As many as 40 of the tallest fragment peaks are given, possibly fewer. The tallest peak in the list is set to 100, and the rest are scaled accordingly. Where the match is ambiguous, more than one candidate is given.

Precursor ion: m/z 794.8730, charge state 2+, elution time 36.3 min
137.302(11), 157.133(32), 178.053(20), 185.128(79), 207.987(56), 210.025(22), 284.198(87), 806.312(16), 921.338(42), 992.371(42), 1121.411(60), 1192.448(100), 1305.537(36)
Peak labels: y6 806.312, y7 921.338, y8 992.371, y9 1121.411, y10 1192.448, y11 1305.537, b2 185.128, b3 284.198, a2 157.133
Sequence: ALVIAEADEDEEER
Certainty: 0.99
Modifications: none | Formula: C65H105N17O29 | Calculated mass: 1587.7264 Da | Precursor mass error: +3.2 ppm | Explained intensity: 82% | Cleavages seen: 7 of 13 | Source protein: DUF1841 family protein (RAM_00900, A0A9R0NQC0) | Measured neutral mass: 1587.731 Da

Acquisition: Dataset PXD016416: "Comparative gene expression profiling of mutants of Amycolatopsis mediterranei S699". Origin (species): Amycolatopsis mediterranei S699. Recorded for this sample: material: cells. Protein cleavage by trypsin. The instrument was Q Exactive.